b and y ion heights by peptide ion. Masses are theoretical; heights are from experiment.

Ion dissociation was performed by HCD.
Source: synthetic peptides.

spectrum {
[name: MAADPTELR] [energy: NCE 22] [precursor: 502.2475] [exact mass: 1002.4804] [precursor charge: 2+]
#peak_mz,RelativeIntensity,label
175.119,18,y1
203.085,684,b2
274.122,240,b3
288.203,51,y2
308.177,132,y5++
365.690,29,y6++
389.149,446,b4
401.209,28,y7++
417.246,11,y3
436.727,53,y8++
486.202,5,b5
518.293,28,y4
615.346,973,y5
716.292,19,b7
730.373,360,y6
801.410,1000,y7
829.376,5,b8
872.447,363,y8
}

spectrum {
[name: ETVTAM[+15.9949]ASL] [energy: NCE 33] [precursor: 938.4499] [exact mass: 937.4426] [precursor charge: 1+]
#peak_mz,RelativeIntensity,label
219.134,314,y2
231.098,581,b2
290.171,186,y3
330.166,368,b3
431.214,453,b4
437.206,1000,y4
502.251,841,b5
508.244,322,y5
609.291,132,y6
649.286,436,b6
720.323,127,b7
}

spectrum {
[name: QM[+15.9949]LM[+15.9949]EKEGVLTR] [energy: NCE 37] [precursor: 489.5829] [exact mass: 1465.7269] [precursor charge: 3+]
#peak_mz,RelativeIntensity,label
175.119,255,y1
195.129,19,y3++
244.663,8,y4++
276.101,33,b2
276.167,277,y2
337.695,5,y6++
389.251,713,y3
401.743,126,y7++
466.264,41,y8++
488.319,173,y4
539.782,158,y9++
545.341,1000,y5
596.324,103,y10++
665.263,9,b5
669.841,6,y11++
674.383,693,y6
802.478,148,y7
931.521,128,y8
1078.556,7,y9
}

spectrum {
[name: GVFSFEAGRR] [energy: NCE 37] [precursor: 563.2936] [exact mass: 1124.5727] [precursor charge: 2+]
#peak_mz,RelativeIntensity,label
157.097,409,b2
175.119,998,y1
294.664,65,y5++
304.166,281,b3
331.220,10,y2
368.198,184,y6++
388.242,72,y3
391.198,122,b4
411.714,376,y7++
459.279,343,y4
476.238,102,b9++
485.249,1000,y8++
534.783,134,y9++
588.321,221,y5
667.309,61,b6
735.390,209,y6
795.367,182,b8
822.422,384,y7
951.468,193,b9
969.490,584,y8
}

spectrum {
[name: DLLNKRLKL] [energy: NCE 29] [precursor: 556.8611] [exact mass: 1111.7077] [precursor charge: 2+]
#peak_mz,RelativeIntensity,label
132.102,38,y1
229.118,325,b2
260.197,84,y2
342.202,72,b3
370.724,9,b6++
373.281,32,y3
386.264,126,y6++
427.266,13,b7++
442.806,489,y7++
456.245,21,b4
491.314,1000,b8++
499.348,495,y8++
529.382,112,y4
657.477,117,y5
740.441,32,b6
771.520,323,y6
853.525,39,b7
884.604,168,y7
981.620,7,b8
}

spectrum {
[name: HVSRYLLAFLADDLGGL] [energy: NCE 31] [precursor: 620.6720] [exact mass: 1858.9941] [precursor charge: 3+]
#peak_mz,RelativeIntensity,label
132.102,467,y1
189.123,389,y2
237.135,155,b2
246.145,191,y3
359.229,37,y4
435.253,56,b7++
470.772,237,b8++
544.306,536,b9++
600.848,493,b10++
636.367,220,b11++
693.880,200,b12++
751.394,1000,b13++
756.415,62,b6
807.936,48,b14++
836.446,76,b15++
864.957,70,b16++
869.499,102,b7
940.536,221,b8
1087.605,196,b9
1200.689,51,b10
1501.780,38,b13
}

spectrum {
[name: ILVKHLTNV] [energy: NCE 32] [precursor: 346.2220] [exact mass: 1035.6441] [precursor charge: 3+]
#peak_mz,RelativeIntensity,label
118.086,670,y1
227.175,1000,b2
232.129,148,y2
292.164,44,y5++
296.202,84,b5++
326.244,91,b3
403.268,71,b7++
454.339,69,b4
462.287,251,y8++
583.320,36,y5
591.398,467,b5
704.482,92,b6
711.415,75,y6
805.529,66,b7
}